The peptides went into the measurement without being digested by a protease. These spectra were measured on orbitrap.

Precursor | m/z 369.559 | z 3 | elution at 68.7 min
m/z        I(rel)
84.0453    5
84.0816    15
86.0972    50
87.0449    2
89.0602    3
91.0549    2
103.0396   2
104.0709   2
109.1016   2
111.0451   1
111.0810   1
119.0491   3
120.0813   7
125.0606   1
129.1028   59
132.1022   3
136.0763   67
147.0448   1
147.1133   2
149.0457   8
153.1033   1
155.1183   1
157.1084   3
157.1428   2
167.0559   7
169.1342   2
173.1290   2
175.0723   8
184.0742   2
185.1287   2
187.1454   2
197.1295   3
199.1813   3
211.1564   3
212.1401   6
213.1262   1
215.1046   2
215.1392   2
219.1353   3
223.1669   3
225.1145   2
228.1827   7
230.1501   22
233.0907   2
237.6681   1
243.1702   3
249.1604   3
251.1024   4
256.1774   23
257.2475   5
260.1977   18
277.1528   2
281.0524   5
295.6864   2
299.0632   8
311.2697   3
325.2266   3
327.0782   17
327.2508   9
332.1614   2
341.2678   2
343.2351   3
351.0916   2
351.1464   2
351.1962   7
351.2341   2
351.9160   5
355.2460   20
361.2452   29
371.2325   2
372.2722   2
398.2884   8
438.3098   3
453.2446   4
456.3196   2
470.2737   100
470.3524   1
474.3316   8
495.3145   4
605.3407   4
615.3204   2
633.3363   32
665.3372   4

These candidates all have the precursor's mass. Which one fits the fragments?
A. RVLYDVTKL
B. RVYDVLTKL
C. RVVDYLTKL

Option C, RVVDYLTKL. Matching the b and y ions to the spectrum gives 4 for A, 7 for B and 9 for C.

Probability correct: 0.99
Peaks accounted for:
y1+	132.1022
y2+	260.1977
y3+	361.2452
y4+	474.3316
y4++	237.6681
b2+	256.1774
b3+	355.2460
b4+	470.2737
b5+	633.3363
y2-NH3+	243.1702
y3-H2O+	343.2351
y4-H2O+	456.3196
b4-NH3+	453.2446
b5-H2O+	615.3204
a2+	228.1827
a3+	327.2508
a5+	605.3407
int(LT-CO)	187.1454
int(LT-H2O)	197.1295
int(TK-H2O)	212.1401
int(VD)	215.1046
int(LT)	215.1392
int(TK)	230.1501
int(YL-CO)	249.1604
int(YL)	277.1528
K-NH3 immonium	84.0816
L/I immonium	86.0972
Y immonium	136.0763